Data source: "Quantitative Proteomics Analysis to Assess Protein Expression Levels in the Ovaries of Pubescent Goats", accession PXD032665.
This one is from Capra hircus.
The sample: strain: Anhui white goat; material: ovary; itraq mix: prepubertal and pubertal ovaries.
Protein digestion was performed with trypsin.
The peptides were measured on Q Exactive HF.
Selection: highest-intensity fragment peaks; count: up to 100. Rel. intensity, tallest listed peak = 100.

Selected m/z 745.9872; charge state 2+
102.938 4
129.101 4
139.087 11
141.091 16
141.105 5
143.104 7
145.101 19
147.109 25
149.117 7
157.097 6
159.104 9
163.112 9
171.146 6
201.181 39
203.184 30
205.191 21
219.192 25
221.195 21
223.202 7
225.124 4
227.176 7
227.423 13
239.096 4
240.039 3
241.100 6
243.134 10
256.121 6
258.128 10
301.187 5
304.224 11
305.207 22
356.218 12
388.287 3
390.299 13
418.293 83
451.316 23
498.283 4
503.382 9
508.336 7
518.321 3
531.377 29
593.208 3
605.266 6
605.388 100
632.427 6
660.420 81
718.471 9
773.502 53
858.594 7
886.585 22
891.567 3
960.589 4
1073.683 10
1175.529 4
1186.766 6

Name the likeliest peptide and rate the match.
[iTRAQ8plex]-LLELLPGK[iTRAQ8plex] (very strong, 99%)

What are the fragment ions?
internal-LE-18 = 225.12 | internal-LL = 227.18 | internal-LE = 243.13 | internal-LEL = 356.22 | a(1) = 390.30 | b(1) = 418.29 | y(1) = 451.32 | a(2) = 503.38 | y(2) = 508.34 | b(2) = 531.38 | y(3) = 605.39 | a(3) = 632.43 | b(3) = 660.42 | y(4) = 718.47 | b(4) = 773.50 | a(5) = 858.59 | b(5) = 886.59 | y(6) = 960.59 | y(7) = 1073.68